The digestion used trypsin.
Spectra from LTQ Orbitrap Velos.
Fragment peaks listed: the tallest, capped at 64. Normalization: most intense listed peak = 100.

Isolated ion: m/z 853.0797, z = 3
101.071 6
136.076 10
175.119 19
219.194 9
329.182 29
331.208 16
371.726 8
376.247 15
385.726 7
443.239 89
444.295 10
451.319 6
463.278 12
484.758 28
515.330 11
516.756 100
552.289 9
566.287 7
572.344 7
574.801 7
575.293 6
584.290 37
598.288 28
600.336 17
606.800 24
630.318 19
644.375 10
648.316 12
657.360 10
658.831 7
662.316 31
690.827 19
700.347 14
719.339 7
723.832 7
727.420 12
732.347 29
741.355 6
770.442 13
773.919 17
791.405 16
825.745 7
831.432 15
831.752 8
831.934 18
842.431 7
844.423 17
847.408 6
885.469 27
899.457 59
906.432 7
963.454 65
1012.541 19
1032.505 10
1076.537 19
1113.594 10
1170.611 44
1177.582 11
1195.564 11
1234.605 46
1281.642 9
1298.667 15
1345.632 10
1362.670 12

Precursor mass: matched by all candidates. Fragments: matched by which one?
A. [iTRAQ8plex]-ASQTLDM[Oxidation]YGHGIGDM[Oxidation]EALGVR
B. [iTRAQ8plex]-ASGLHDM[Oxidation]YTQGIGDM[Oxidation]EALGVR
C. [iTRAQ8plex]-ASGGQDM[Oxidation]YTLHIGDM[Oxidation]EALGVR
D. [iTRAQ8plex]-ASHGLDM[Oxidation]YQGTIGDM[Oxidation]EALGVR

D, which is [iTRAQ8plex]-ASHGLDM[Oxidation]YQGTIGDM[Oxidation]EALGVR. How many b and y ions match? 12 for A, 21 for B, 12 for C and 28 for D.

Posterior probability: 0.99
Ions assigned:
immonium Q	101.071
immonium Y	136.076
y1+	175.119
b4++	329.182
y3+	331.208
b1+	376.247
b5++	385.726
b6++	443.239
y4+	444.295
b2+	463.278
y5+	515.330
b7++	516.756
a3+	572.344
b8++	598.288
b3+	600.336
y6+	644.375
b4+	657.360
b9++	662.316
b10++	690.827
b11-H2O++	732.347
b11++	741.355
b5+	770.442
y7+	791.405
precursor-CH4SO+++	831.752
y8-CH4SO+	842.431
precursor-NH3+++	847.408
b6+	885.469
y9-CH4SO+	899.457
y8+	906.432
y9+	963.454
y10-CH4SO+	1012.541
b7+	1032.505
y10+	1076.537
y12-CH4SO+	1170.611
y11+	1177.582
b8+	1195.564
y12+	1234.605
y13-CH4SO+	1298.667
y13-NH3+	1345.632
y13+	1362.670